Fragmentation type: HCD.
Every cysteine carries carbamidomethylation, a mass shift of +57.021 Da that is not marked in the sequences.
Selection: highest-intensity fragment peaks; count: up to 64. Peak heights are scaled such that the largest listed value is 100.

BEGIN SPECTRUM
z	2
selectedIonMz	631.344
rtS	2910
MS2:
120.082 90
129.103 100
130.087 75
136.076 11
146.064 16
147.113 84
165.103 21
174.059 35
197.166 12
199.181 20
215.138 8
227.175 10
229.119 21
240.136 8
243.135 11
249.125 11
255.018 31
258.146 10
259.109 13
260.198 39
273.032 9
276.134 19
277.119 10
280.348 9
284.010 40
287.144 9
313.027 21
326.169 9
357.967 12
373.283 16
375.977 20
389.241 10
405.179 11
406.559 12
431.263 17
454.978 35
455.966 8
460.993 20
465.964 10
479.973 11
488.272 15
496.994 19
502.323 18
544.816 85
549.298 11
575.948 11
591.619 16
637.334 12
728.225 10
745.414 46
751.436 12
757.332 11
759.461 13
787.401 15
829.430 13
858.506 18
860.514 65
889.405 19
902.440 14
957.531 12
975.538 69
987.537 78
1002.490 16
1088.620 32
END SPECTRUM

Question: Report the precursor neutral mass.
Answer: 1260.673 Da, the result of (m/z minus 1.00728) times 2.

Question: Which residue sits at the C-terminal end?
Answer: Residue: lysine (K).

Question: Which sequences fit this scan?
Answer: [Acetyl]-MLDTEKELLK (0.99)

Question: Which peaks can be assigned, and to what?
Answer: {"y1 +K": 147.113, "y2 +L": 260.198, "y3 +L": 373.283, "y4 +E": 502.323, "y6 +EK": 759.461, "y7 +T": 860.514, "y8 +D": 975.538, "y8(2+)": 488.272, "y9 +L": 1088.620, "y9(2+)": 544.816, "b1 +[Acetyl]-M": 174.059, "b2 +L": 287.144, "b7": 889.405, "b8 +L": 1002.490, "y1-H2O": 129.103, "y1-NH3": 130.087, "y8-H2O": 957.531, "a1": 146.064}

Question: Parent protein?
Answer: Coiled-coil domain-containing protein 91 (CCDC91, Q7Z6B0), residues 261 to 270.

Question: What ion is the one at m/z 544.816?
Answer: The m/z 544.816 peak is y9(2+), meaning the last 9 residues (LDTEKELLK), charge 2+.

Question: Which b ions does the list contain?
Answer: b1, b2, b7 and b8.